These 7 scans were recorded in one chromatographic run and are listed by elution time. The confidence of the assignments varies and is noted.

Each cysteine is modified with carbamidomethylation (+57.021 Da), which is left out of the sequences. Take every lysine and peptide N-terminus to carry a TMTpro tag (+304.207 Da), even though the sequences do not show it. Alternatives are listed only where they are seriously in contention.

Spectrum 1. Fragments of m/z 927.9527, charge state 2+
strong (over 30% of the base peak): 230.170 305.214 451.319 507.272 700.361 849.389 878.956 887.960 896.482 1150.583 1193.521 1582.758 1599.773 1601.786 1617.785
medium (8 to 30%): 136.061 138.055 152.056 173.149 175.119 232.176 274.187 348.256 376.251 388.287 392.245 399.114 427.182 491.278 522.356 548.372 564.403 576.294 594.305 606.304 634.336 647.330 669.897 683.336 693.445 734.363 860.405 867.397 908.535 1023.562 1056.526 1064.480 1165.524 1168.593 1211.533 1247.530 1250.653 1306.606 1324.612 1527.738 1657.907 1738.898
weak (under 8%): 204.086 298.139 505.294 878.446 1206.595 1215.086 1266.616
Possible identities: {"SDSAS[+79.9663]DSQEIK": 0.95}
Chemical formula: C61[13C]14H126N15[15N]4O32P
Fragment matches: y1 = 451.319 | y2 = 564.403 | y3 = 693.445 | y5 = 908.535 | y6 = 1023.562 | b1 = 392.245 | b2 = 507.272 | b3 = 594.305 | y9-H3PO4 = 1250.653 | b3-H2O = 576.294 | b4-H2O = 647.330 | b5-H3PO4 = 734.363 | b6-H3PO4 = 849.389 | b8-H3PO4 = 1064.480 | b9-H3PO4 = 1193.521 | b10-H3PO4 = 1306.606 | precursor-H3PO4^2 = 878.956 | intact tag = 305.214

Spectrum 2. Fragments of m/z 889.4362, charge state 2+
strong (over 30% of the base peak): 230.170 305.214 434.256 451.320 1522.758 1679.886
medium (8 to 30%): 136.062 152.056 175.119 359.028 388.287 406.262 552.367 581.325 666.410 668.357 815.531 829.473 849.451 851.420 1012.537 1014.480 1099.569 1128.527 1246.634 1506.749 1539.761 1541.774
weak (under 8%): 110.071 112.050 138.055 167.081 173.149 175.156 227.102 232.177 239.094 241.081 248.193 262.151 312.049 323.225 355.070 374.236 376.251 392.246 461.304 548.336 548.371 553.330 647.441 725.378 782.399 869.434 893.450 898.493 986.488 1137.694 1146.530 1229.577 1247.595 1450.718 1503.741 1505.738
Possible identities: {"EFSGGS[+79.9663]YNTK": 0.99}
Chemical formula: C63[13C]14H119N14[15N]4O27P
Fragment matches: y1 = 451.320 | y2 = 552.367 | y3 = 666.410 | y4 = 829.473 | b1 = 434.256 | b2 = 581.325 | b3 = 668.357 | b4 = 725.378 | b5 = 782.399 | y5-H3PO4 = 898.493 | y7-H3PO4 = 1012.537 | y8-H3PO4 = 1099.569 | y9-H3PO4 = 1246.634 | b6-H3PO4 = 851.420 | b7-H3PO4 = 1014.480 | b8-H3PO4 = 1128.527 | b9-H3PO4 = 1229.577 | a1 = 406.262 | a2 = 553.330 | intact tag = 305.214

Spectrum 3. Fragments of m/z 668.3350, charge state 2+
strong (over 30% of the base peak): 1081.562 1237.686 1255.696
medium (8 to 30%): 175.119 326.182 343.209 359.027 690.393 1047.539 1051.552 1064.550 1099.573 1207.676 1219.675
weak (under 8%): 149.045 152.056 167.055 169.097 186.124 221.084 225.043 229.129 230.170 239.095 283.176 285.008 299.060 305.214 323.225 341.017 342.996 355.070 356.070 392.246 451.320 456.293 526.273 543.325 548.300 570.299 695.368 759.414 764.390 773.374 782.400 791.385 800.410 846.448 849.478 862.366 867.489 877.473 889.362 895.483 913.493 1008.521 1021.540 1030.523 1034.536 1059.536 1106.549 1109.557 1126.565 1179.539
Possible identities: {"SSS[+79.9663]FSLPAR": 0.80, "SS[+79.9663]SFSLPAR": 0.20}
Fragment matches under the best match: y1 = 175.119 | y3 = 343.209 | y4 = 456.293 | y5 = 543.325 | y6 = 690.393 | b1 = 392.246 | y2-NH3 = 229.129 | y3-NH3 = 326.182 | y7-H3PO4 = 759.414 | y8-H3PO4 = 846.448 | b3-H3PO4 = 548.300 | b4-H3PO4 = 695.368 | b5-H3PO4 = 782.400 | b5-H2O = 862.366 | b6-H3PO4 = 895.483 | intact tag = 305.214

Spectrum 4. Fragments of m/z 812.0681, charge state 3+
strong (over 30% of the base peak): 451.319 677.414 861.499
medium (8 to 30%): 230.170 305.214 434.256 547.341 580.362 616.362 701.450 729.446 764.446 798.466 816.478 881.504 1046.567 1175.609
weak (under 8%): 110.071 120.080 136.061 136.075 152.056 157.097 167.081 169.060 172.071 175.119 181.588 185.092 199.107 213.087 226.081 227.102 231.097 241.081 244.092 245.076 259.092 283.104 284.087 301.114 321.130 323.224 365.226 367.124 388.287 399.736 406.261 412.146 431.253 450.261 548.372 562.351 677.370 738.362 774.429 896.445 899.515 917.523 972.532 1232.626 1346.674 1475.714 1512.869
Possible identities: {"ELS[+79.9663]LSTEEGNEPSPEK": 0.98}
Chemical formula: C88[13C]14H167N20[15N]4O41P
Fragment matches: y1 = 451.319 | y2 = 580.362 | y3 = 677.414 | y4 = 764.446 | y5 = 861.499 | y5^2 = 431.253 | b1 = 434.256 | b2 = 547.341 | y2-H2O = 562.351 | y6-H2O = 972.532 | b3-H3PO4 = 616.362 | b4-H3PO4 = 729.446 | b5-H3PO4 = 816.478 | b5-H2O = 896.445 | b6-H3PO4 = 917.523 | b7-H3PO4 = 1046.567 | b8-H3PO4 = 1175.609 | b9-H3PO4 = 1232.626 | b10-H3PO4 = 1346.674 | b11-H3PO4 = 1475.714 | a1 = 406.261 | int(PS-CO) = 157.097 | int(PS-H2O) = 167.081 | int(GN) = 172.071 | int(PS) = 185.092 | int(EP-CO) = 199.107 | int(TE-H2O) = 213.087 | int(NE-H2O) = 226.081 | int(EP) = 227.102 | int(TE) = 231.097 | int(EE-H2O) = 241.081 | int(NE) = 244.092 | int(EE) = 259.092 | int(EGN-H2O) = 283.104 | int(EGN) = 301.114 | intact tag = 305.214

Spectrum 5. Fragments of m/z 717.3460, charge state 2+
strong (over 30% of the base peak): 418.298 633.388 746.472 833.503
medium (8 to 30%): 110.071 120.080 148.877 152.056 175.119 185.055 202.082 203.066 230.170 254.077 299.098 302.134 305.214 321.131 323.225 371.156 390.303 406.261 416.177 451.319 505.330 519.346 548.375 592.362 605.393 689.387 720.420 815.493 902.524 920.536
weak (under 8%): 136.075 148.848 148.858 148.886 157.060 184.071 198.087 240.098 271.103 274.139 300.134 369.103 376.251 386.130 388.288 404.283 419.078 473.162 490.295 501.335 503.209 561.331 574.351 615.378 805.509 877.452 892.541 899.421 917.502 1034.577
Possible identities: {"LTNLSSNS[+79.9663]DV": 0.99}
Chemical formula: C50[13C]7H98N13[15N]2O25P
Fragment matches: b1 = 418.298 | b2 = 519.346 | b3 = 633.388 | b4 = 746.472 | b5 = 833.503 | b6 = 920.536 | b7 = 1034.577 | y3-H3PO4 = 302.134 | y4-H3PO4 = 416.177 | y5-H3PO4 = 503.209 | b2-H2O = 501.335 | b3-H2O = 615.378 | b5-H2O = 815.493 | b6-H2O = 902.524 | a1 = 390.303 | a3 = 605.393 | a5 = 805.509 | a6 = 892.541 | int(SN-H2O) = 184.071 | int(SN) = 202.082 | intact tag = 305.214

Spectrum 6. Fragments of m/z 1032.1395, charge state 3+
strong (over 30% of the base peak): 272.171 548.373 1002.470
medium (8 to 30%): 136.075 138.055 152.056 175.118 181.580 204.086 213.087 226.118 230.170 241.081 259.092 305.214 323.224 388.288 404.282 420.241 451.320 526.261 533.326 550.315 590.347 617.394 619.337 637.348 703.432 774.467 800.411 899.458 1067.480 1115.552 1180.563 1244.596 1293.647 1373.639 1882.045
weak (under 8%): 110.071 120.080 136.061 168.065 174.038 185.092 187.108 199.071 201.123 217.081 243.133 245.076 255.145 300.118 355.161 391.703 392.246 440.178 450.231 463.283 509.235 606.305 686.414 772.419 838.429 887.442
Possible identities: {"SASSYSDIEEIATPDS[+79.9663]SAPSS[+79.9663]PK": 0.35, "SASSYSDIEEIATPDSS[+79.9663]APSS[+79.9663]PK": 0.30, "SASSYSDIEEIAT[+79.9663]PDSSAPSS[+79.9663]PK": 0.30}
Fragment matches under the best match: y1 = 451.320 | y2 = 548.373 | y5 = 899.458 | y5^2 = 450.231 | b1 = 392.246 | b2 = 463.283 | b3 = 550.315 | b4 = 637.348 | b5 = 800.411 | b6 = 887.442 | b7 = 1002.470 | b8 = 1115.552 | b9 = 1244.596 | b10 = 1373.639 | y3-H3PO4 = 617.394 | b4-H2O = 619.337 | a5 = 772.419 | int(PS) = 185.092 | int(PD) = 213.087 | int(EE-H2O) = 241.081 | int(IE) = 243.133 | int(EE) = 259.092 | imm(Y) = 136.075 | intact tag = 305.214

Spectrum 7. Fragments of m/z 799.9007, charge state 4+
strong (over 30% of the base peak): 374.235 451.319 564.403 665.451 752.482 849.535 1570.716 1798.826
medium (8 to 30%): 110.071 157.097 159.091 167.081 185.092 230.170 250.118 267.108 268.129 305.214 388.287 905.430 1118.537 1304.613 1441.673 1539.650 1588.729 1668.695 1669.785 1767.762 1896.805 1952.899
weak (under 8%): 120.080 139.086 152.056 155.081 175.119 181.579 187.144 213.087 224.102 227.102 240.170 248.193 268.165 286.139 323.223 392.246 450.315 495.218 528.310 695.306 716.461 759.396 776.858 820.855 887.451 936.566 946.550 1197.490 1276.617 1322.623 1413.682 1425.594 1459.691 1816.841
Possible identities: {"S[+79.9663]PGSGSQSSGWHEVEPGLPSPSTLK": 0.90, "SPGS[+79.9663]GSQSSGWHEVEPGLPSPSTLK": 0.05}
Chemical formula: C124[13C]14H217N32[15N]4O48P
Fragment matches under the best match: y1 = 451.319 | y2 = 564.403 | y3 = 665.451 | y4 = 752.482 | y5 = 849.535 | y6 = 936.566 | b12 = 1539.650 | b13 = 1668.695 | b14 = 1767.762 | b15 = 1896.805 | b3-H3PO4 = 528.310 | b4-H2O = 695.306 | b6-H3PO4 = 759.396 | b7-H3PO4 = 887.451 | b10-H3PO4 = 1118.537 | b11-H3PO4 = 1304.613 | b12-H3PO4 = 1441.673 | b13-H3PO4 = 1570.716 | b14-H3PO4 = 1669.785 | b15-H3PO4 = 1798.826 | b17-H3PO4 = 1952.899 | int(PG) = 155.081 | int(PS-CO) = 157.097 | int(PS-H2O) = 167.081 | int(PS) = 185.092 | int(EP) = 227.102 | int(HE) = 267.108 | int(PST-H2O) = 268.129 | int(PGL) = 268.165 | int(PST) = 286.139 | int(HEVE) = 495.218 | imm(H) = 110.071 | imm(W) = 159.091 | intact tag = 305.214

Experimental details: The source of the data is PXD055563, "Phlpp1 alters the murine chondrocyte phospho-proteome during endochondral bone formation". Sample from Mus musculus. Sample details: material: chondrocytes; extract: phosphopeptide enriched (Fe-NTA); fraction: 08. The digest was prepared with trypsin. Acquisition was done on Orbitrap Fusion Lumos.